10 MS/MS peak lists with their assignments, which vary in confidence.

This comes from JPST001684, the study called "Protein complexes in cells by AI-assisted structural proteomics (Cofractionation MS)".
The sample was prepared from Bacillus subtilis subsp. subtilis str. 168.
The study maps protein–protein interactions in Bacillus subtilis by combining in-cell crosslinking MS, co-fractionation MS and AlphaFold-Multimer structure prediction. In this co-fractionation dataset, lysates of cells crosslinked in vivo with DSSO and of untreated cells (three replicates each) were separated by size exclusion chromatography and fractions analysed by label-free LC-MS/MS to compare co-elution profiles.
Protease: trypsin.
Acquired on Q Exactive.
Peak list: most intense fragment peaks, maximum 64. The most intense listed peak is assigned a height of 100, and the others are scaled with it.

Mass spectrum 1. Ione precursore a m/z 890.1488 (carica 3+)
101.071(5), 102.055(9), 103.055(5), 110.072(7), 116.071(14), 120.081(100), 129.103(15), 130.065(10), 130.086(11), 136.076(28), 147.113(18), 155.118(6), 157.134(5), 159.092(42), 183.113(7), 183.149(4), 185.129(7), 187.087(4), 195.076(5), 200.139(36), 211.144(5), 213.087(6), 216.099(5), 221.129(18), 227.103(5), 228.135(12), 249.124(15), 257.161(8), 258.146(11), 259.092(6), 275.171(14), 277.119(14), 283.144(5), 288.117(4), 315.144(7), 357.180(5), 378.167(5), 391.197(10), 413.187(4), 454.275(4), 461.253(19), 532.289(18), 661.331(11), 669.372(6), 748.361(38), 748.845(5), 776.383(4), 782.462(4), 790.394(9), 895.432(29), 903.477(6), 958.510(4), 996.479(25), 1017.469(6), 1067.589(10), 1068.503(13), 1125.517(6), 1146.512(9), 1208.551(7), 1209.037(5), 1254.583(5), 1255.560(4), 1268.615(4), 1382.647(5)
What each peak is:
147.113 y1
790.394 y7
903.477 y8
357.180 b3
129.103 y1-H2O
130.086 y1-NH3
101.071 imm. Q
102.055 imm. E
Peptide: LDQILEGKLDEVVEALIVE[Methyl]DQASK
ID confidence: very low, 20%
Could also be: LDQILEGKLDEVVEALIVED[Methyl]QASK [very low, 15%]
The fragments leave the site open.
Observed mass: 2667.425 Da

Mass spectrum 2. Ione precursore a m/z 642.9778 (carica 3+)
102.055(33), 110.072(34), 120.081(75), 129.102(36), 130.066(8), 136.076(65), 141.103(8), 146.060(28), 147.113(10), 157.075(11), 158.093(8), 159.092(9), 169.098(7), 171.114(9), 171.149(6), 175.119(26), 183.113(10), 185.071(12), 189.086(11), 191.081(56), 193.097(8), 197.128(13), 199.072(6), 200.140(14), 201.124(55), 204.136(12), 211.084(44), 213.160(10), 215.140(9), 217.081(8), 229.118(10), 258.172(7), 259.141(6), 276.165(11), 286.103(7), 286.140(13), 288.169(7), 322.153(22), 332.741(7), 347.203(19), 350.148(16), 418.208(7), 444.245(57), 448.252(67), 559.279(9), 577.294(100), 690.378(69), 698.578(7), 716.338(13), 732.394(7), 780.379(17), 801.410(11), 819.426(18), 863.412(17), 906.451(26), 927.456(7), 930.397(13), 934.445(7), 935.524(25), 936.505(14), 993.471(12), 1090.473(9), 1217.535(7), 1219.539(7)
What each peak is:
175.119 y1
276.165 y2
347.203 y3
448.252 y4
577.294 y5
690.378 y6
819.426 y7
906.451 y8
993.471 y9
716.338 b5
863.412 b6
934.445 b7
158.093 y1-NH3
259.141 y2-NH3
559.279 y5-H2O
801.410 y7-H2O
1219.539 b10-H2O
288.169 a2
189.086 internal SE-CO
199.072 internal SE-H2O
217.081 internal SE
102.055 imm. E
120.081 imm. F
159.092 imm. W
Peptide: W[Oxidation]IRDEFASSEIETATR
ID confidence: moderate, 70%
Observed mass: 1925.912 Da

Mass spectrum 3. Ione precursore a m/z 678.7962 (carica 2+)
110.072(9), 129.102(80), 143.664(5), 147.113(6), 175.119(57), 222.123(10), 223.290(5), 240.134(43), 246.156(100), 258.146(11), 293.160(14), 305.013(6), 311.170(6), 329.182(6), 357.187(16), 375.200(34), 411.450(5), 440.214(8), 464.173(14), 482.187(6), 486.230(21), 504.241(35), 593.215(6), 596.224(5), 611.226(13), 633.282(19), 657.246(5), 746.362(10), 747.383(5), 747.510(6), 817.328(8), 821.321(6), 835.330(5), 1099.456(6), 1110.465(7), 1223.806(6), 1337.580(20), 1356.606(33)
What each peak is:
175.119 y1
246.156 y2
375.200 y3
504.241 y4
633.282 y5
746.362 y6
1099.456 y9
258.146 b2
329.182 b3
482.187 b4
611.226 b5
357.187 y3-H2O
486.230 y4-H2O
240.134 b2-H2O
311.170 b3-H2O
464.173 b4-H2O
593.215 b5-H2O
835.330 b7-H2O
Peptide: EKAEEIEEEAR + an aluminium ion in place of three protons (+23.958 Da) (site open)
ID confidence: high, 90%
Source protein: Global transcriptional regulator CodY (codY, P39779); Location: 157-167; Observed mass: 1355.578 Da

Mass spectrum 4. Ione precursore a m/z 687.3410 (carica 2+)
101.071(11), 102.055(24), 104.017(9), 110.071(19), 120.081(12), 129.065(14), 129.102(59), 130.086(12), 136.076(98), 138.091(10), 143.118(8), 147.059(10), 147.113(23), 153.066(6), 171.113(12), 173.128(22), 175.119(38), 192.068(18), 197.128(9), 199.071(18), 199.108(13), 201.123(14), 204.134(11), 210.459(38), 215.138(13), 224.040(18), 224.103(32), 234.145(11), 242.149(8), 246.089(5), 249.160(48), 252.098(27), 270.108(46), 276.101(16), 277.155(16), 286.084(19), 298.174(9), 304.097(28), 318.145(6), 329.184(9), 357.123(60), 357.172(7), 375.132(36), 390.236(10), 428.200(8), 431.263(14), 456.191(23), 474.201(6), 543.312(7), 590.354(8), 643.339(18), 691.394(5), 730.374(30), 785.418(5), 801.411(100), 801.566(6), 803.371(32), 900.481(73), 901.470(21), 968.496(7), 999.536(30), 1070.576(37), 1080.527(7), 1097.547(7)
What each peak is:
175.119 y1
431.263 y3
643.339 y5
730.374 y6
801.411 y7
900.481 y8
999.536 y9
1070.576 y10
304.097 b2
375.132 b3
474.201 b4
357.172 y6-NH3 2+
286.084 b2-H2O
357.123 b3-H2O
456.191 b4-H2O
102.055 a1
276.101 a2
143.118 internal AV-CO
171.113 internal AV
246.089 internal C[+71.0371]A
Peptide: EC[+71.0371]AVVASPDE[+14.0157]IR
ID confidence: low, 40%
Observed mass: 1372.667 Da

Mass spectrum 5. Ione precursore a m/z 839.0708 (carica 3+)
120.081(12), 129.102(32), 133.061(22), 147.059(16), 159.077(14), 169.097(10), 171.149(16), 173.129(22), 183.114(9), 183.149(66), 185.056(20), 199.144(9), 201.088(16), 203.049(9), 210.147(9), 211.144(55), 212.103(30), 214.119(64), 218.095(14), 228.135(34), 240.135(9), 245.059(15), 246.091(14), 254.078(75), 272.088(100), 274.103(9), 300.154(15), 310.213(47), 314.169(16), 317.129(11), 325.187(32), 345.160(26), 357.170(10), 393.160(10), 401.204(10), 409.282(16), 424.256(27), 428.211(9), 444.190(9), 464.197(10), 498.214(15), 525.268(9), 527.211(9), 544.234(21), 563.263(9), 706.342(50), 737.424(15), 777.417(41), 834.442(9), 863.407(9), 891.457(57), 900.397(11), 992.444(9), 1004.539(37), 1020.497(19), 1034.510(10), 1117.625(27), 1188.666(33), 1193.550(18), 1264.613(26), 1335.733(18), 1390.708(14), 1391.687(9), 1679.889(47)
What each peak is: none made
Peptide: not identified
Observed mass: 2514.191 Da

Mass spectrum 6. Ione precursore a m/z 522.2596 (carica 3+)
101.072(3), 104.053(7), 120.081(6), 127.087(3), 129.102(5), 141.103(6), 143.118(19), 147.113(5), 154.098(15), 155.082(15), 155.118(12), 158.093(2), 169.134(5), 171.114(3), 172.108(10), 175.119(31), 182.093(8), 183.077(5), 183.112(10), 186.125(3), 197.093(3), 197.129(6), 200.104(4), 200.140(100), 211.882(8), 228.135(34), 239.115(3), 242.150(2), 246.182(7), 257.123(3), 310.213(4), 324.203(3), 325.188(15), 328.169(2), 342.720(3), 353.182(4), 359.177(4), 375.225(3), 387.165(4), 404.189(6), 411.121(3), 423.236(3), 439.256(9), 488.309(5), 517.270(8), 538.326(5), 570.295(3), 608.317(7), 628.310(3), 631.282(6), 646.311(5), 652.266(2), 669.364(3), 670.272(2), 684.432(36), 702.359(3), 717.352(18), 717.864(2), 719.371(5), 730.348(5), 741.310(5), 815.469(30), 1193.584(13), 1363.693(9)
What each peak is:
175.119 y1
404.189 y3
517.270 y4
670.272 y5
741.310 y6
200.104 b2
257.123 b3
158.093 y1-NH3
387.165 y3-NH3
652.266 y5-H2O
646.311 y12-NH3 2+
182.093 b2-H2O
183.077 b2-NH3
239.115 b3-H2O
353.182 b4-NH3
423.236 b5-H2O
608.317 b7-H2O
101.072 a1
172.108 a2
242.150 internal AGI
Peptide: QAGIAANVVAEINDR plus an aluminium ion in place of three protons (+23.958 Da), site not determined
ID confidence: high, 90%
Source protein: Pyruvate dehydrogenase E1 component subunit beta (pdhB, P21882); Location: 266-280; Observed mass: 1563.757 Da

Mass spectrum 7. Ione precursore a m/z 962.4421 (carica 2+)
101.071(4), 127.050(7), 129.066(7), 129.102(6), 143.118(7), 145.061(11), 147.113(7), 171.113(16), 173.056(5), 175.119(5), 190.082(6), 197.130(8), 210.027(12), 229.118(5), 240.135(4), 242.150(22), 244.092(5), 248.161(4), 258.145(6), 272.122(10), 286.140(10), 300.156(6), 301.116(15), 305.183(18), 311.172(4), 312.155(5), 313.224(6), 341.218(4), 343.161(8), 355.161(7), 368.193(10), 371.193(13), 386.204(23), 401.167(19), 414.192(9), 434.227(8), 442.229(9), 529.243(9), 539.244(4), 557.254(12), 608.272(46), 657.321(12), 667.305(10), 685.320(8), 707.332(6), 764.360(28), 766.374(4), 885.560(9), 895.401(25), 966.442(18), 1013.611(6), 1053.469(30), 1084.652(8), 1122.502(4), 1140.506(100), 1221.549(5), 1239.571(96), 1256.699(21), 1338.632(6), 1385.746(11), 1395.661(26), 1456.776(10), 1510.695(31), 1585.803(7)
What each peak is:
147.113 y1
248.161 y2
305.183 y3
434.227 y4
608.272 y5
707.332 y6
764.360 y7
895.401 y8
966.442 y9
1053.469 y10
1140.506 y11
1239.571 y12
1338.632 y13
1395.661 y14
1510.695 y15
129.066 b2
244.092 b3
301.116 b4
414.192 b5
685.320 b8
129.102 y1-H2O
1122.502 y11-H2O
1221.549 y12-H2O
667.305 b8-H2O
766.374 b9-H2O
101.071 a2
386.204 a5
657.321 a8
143.118 internal GI-CO
145.061 internal N[+0.9840]G-CO
171.113 internal GI
173.056 internal N[+0.9840]G
229.118 internal ID
272.122 internal DGV
286.140 internal N[+0.9840]GI
343.161 internal GIDG
371.193 internal DGVV
401.167 internal N[+0.9840]GID
Peptide: GAN[+0.9840]GIDGVVSSAMGVC[+71.0371]EGTK
ID confidence: high, 90%
Source protein: 2-succinyl-5-enolpyruvyl-6-hydroxy-3-cyclohexene-1-carboxylate synthase (menD, P23970); Location: 429-448; Observed mass: 1922.870 Da

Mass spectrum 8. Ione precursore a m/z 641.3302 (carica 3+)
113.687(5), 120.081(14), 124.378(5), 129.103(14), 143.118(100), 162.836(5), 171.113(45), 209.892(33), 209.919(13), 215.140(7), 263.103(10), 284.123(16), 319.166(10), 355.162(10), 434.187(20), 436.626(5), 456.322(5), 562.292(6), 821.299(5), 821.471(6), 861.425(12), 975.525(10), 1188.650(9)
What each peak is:
319.166 y3
434.187 y4
562.292 y5
861.425 y8
1188.650 y11
171.113 b2
129.103 y1-H2O
355.162 b4-H2O
143.118 a2
215.140 internal TI
263.103 internal FD
120.081 imm. F
Peptide: AVDSVFDTILDALKN[Deamidated]GDK
ID confidence: high, 90%
Precursor error: +0.4 ppm; Bonds covered: 6 of 17; Source protein: DNA-binding protein HU 1 (hbs, P08821); Location: 24-41; Observed mass: 1920.969 Da; Order not shown by the fragments: A1-V2, D3-D7, T8-L10, D11-L13, G16-K18

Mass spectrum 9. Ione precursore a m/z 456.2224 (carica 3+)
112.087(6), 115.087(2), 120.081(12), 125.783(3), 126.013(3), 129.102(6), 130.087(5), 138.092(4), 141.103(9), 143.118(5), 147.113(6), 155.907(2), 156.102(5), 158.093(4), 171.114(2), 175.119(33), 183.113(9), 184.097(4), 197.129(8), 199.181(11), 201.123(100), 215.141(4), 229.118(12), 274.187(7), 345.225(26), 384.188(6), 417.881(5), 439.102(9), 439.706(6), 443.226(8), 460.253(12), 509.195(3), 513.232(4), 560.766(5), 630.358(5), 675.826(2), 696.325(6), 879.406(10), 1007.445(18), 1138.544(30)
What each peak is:
175.119 y1
274.187 y2
345.225 y3
460.253 y4
630.358 y6
513.232 y9 2+
1138.544 y10
417.881 y11 3+
229.118 b2
509.195 b4
158.093 y1-NH3
443.226 y4-NH3
1007.445 y9-H2O
560.766 y10-H2O 2+
201.123 a2
143.118 internal GL-CO
171.114 internal GL
112.087 imm. R-NH3
Peptide: DLIEEVGLDAVR, carrying a calcium ion in place of two protons (+37.947 Da) at an undetermined site
ID confidence: high, 90%
Source protein: Arginine--tRNA ligase (argS, P46906); Location: 395-406; Observed mass: 1365.645 Da

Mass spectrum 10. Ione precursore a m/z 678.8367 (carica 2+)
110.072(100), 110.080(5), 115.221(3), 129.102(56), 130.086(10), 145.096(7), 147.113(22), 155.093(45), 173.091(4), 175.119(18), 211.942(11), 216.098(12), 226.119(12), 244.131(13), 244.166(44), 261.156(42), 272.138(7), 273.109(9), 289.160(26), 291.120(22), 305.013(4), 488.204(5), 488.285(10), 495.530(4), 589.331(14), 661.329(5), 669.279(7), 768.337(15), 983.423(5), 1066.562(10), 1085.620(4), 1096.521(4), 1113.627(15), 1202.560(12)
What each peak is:
147.113 y1
261.156 y2
488.285 y4
589.331 y5
1066.562 y9
291.120 b2
669.279 b5
768.337 b6
983.423 b8
1096.521 b9
129.102 y1-H2O
130.086 y1-NH3
244.131 y2-NH3
273.109 b2-H2O
488.204 b4-H2O
216.098 internal NT
110.072 imm. H
Peptide: HH[Oxidation]NTYVTNLNK
ID confidence: low, 40%
Could also be: H[Oxidation]HNTYVTNLNK [very low, 30%]
The fragments leave the site open.
Observed mass: 1355.659 Da